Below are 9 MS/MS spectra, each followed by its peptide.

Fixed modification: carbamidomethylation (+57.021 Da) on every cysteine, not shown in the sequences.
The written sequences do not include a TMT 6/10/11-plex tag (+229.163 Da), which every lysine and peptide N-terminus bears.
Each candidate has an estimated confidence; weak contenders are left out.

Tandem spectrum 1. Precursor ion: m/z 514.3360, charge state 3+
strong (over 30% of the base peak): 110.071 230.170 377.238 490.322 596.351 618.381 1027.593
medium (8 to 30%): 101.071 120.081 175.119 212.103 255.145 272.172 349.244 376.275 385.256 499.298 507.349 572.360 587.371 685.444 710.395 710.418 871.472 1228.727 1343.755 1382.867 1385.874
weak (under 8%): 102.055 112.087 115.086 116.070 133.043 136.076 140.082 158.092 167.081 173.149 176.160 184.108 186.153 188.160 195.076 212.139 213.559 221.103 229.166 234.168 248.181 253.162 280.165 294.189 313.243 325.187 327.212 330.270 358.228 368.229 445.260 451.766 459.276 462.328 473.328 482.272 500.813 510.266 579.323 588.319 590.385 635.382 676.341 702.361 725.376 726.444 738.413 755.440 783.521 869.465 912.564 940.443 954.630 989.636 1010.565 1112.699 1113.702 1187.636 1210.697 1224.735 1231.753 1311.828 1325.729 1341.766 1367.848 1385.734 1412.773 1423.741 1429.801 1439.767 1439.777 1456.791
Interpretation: QTLLLRPGGK
How sure: fairly high, 90%
PTMs: only the fixed ones
Mass error: -0.3 ppm
Explained intensity: 22%
Neutral mass: 1539.986 Da
Order not shown by the fragments: L5-R6
Fragment matches:
ion	m/z
y1	376.275
y3	490.322
y4	587.371
y4^2+	294.189
b1	358.228
b2	459.276
b3	572.360
b4	685.444
b6	954.630
y5-NH3	726.444
Q immonium	101.071
R-NH3 immonium	112.087
tag ion	230.170

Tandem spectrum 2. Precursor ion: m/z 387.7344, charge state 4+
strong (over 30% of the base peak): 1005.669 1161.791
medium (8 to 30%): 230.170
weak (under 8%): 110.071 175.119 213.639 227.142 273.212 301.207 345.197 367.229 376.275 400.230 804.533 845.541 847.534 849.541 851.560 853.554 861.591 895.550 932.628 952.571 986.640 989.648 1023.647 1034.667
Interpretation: NHKGGVPPQR
How sure: fairly high, 90%
PTMs: only the fixed ones
Mass error: -0.8 ppm
Explained intensity: 6%
Neutral mass: 1546.908 Da
Order not shown by the fragments: N1-G4, V6-P7, P8-Q9
Fragment matches:
ion	m/z
y1	175.119
y3	400.230
b4	895.550
b5	952.571
H immonium	110.071
tag ion	230.170

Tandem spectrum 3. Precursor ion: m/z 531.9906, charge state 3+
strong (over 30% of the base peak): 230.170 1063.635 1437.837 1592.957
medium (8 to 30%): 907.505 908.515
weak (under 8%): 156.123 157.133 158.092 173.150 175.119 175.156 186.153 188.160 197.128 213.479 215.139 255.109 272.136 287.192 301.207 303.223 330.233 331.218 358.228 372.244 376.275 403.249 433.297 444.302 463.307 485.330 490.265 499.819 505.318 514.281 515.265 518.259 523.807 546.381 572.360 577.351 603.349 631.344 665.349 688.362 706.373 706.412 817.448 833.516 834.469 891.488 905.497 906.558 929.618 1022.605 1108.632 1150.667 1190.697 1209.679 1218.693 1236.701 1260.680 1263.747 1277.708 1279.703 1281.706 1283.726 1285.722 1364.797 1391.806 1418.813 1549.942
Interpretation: TLQKCEK
How sure: fairly high, 90%
PTMs: only the fixed ones
Mass error: -1.8 ppm
Explained intensity: 15%
Neutral mass: 1592.950 Da
Order not shown by the fragments: none
Fragment matches:
ion	m/z
y1	376.275
y2	505.318
y3	665.349
y4	1022.605
y5	1150.667
y6	1263.747
b1	331.218
b2	444.302
b3	572.360
b4	929.618
b6	1218.693
a1	303.223
a6	1190.697
tag ion	230.170

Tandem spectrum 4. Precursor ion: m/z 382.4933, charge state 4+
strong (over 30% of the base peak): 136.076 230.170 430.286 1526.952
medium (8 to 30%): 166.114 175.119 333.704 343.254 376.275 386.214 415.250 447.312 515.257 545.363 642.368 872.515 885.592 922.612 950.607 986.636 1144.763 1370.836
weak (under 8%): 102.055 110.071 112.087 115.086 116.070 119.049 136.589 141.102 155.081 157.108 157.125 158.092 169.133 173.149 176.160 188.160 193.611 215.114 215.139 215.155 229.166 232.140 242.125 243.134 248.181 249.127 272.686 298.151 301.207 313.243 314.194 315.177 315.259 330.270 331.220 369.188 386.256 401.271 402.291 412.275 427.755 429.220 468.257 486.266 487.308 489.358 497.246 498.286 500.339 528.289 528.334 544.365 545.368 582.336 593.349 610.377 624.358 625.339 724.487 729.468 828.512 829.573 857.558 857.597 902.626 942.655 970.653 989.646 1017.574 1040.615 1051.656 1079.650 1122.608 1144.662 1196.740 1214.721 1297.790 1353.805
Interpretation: ANLKPVDRR
How sure: high, 99%
PTMs: only the fixed ones
Mass error: -1.1 ppm
Explained intensity: 38%
Neutral mass: 1525.944 Da
Order not shown by the fragments: P5-D7
Fragment matches:
ion	m/z
y1	175.119
y2	331.220
y2^2+	166.114
y5	642.368
b1	301.207
b2	415.250
b3	528.334
b4	885.592
b7	1196.740
y1-H2O	157.108
y1-NH3	158.092
y2-NH3	314.194
y3-NH3	429.220
y3-NH3^2+	215.114
y4-NH3	528.289
y5-H2O	624.358
y5-NH3	625.339
a3	500.339
a4	857.597
p	1526.952
R-NH3 immonium	112.087
tag ion	230.170

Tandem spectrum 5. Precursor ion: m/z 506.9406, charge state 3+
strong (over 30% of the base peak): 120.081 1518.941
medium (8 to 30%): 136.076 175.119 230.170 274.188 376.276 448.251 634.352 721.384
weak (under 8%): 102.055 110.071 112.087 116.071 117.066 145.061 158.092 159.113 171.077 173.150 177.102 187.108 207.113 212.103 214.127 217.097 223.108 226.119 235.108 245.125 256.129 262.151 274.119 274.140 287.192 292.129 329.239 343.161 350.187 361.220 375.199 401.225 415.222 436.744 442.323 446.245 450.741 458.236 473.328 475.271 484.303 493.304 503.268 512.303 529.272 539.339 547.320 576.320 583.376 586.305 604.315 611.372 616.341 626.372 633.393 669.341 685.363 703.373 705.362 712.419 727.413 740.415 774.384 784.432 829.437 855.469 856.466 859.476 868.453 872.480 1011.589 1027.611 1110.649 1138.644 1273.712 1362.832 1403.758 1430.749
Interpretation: SEGTTSTSYK
How sure: fairly high, 90%
PTMs: only the fixed ones
Mass error: +1.4 ppm
Explained intensity: 15%
Neutral mass: 1517.800 Da
Order not shown by the fragments: S1-E2
Fragment matches:
ion	m/z
y1	376.276
y2	539.339
y3	626.372
y4	727.413
b2	446.245
b3	503.268
b4	604.315
b5	705.362
b4-H2O	586.305
b6-H2O	774.384
a3	475.271
a4	576.320
E immonium	102.055
Y immonium	136.076
tag ion	230.170

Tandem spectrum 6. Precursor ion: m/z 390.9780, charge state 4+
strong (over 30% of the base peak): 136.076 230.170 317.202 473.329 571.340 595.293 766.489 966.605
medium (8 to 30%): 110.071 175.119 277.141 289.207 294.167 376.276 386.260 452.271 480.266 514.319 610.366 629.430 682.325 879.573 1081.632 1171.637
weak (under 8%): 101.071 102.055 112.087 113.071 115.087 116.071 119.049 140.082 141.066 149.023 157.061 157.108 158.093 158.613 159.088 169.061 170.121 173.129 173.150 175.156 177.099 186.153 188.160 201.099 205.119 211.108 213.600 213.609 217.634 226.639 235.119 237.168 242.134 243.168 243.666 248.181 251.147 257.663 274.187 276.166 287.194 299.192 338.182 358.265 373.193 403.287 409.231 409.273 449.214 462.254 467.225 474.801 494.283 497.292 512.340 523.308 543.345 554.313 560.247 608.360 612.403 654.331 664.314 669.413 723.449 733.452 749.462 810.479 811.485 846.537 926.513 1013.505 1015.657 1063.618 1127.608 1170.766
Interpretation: SYDSLHRPK
How sure: high, 99%
PTMs: only the fixed ones
Mass error: +0.2 ppm
Explained intensity: 65%
Neutral mass: 1559.883 Da
Order not shown by the fragments: none
Fragment matches:
ion	m/z
y1	376.276
y2	473.329
y2^2+	237.168
y3	629.430
y4	766.489
y5	879.573
y6	966.605
y7	1081.632
b1	317.202
b2	480.266
b3	595.293
b4	682.325
y1-H2O	358.265
y3-NH3	612.403
y4-NH3	749.462
y6-H2O^2+	474.801
y7-H2O	1063.618
b2-H2O	462.254
b4-H2O	664.314
a1	289.207
a2	452.271
a4	654.331
internal-HR	294.167
internal-SLH	338.182
internal-SLHR	494.283
H immonium	110.071
R-NH3 immonium	112.087
Y immonium	136.076
tag ion	230.170

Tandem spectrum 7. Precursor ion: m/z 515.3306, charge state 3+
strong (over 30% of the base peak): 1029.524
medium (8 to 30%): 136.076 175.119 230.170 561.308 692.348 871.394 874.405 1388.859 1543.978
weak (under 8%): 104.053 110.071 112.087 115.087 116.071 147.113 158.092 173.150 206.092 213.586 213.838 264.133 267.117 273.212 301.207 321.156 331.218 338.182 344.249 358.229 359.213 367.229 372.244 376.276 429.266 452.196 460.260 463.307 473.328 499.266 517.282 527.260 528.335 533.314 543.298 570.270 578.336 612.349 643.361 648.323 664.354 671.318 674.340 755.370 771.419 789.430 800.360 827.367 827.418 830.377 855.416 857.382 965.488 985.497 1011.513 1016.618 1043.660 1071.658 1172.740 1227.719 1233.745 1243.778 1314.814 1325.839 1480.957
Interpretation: AAPGSTKPK
How sure: fairly high, 90%
PTMs: only the fixed ones
Mass error: -0.2 ppm
Explained intensity: 17%
Neutral mass: 1542.970 Da
Order not shown by the fragments: P3-K7
Fragment matches:
ion	m/z
y1	376.276
y2	473.328
y7	1172.740
y8	1243.778
b1	301.207
b2	372.244
b7	1071.658
a1	273.212
a2	344.249
a7	1043.660
p	1543.978
tag ion	230.170

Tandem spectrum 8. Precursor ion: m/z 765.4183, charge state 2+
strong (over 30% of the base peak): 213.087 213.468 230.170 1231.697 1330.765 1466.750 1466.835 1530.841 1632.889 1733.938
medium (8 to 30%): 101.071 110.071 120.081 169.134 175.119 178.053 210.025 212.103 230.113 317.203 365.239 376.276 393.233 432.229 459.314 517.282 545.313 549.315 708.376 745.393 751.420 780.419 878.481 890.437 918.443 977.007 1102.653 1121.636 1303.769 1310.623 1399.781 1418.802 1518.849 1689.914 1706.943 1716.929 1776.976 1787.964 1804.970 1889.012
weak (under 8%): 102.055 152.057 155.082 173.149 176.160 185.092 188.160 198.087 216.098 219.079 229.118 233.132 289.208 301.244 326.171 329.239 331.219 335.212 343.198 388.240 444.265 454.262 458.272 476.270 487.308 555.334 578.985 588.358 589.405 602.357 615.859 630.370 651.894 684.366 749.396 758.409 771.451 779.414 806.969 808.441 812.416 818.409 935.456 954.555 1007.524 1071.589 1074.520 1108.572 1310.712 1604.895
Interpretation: SDLYAVEM(ox)K
How sure: fairly high, 90%
PTMs: oxidation on M8
Mass error: +0.5 ppm
Explained intensity: 16%
Neutral mass: 1528.822 Da
Order not shown by the fragments: none
Fragment matches:
ion	m/z
y1	376.276
y4	751.420
b1	317.203
b2	432.229
b3	545.313
b4	708.376
b5	779.414
b6	878.481
b7	1007.524
y2-CH4SO	459.314
y3-CH4SO	588.358
a1	289.208
E immonium	102.055
tag ion	230.170

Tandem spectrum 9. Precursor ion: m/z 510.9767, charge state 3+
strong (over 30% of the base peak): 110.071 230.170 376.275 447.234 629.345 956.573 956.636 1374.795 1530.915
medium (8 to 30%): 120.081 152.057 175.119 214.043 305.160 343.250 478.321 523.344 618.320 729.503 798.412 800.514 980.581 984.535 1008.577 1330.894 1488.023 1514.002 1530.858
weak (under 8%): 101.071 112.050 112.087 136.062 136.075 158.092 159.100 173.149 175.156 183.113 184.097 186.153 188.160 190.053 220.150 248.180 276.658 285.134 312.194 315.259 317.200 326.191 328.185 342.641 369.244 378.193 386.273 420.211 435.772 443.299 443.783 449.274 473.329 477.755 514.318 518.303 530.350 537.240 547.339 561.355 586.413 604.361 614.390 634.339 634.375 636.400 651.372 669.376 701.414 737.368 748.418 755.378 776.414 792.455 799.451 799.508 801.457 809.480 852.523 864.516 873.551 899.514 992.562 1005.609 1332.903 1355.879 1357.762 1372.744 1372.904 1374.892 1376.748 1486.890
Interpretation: RPPTAGAQFK
How sure: fairly high, 90%
PTMs: only the fixed ones
Mass error: -0.1 ppm
Explained intensity: 21%
Neutral mass: 1529.908 Da
Order not shown by the fragments: P2-G6, A7-Q8
Fragment matches:
ion	m/z
y1	376.275
y2	523.344
b1	386.273
b6	809.480
b8	1008.577
y3-NH3	634.375
b6-NH3	792.455
a8	980.581
p	1530.915
Q immonium	101.071
R-NH3 immonium	112.087
F immonium	120.081
tag ion	230.170

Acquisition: The material is from Homo sapiens. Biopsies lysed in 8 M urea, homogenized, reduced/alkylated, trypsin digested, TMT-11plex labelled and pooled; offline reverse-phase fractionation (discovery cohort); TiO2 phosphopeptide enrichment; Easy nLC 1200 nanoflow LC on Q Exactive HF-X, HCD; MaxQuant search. The digestion used trypsin. Mass spectrometer: Q Exactive HF-X. Where isotope peaks gave a fragment's charge, it was converted to its singly charged m/z.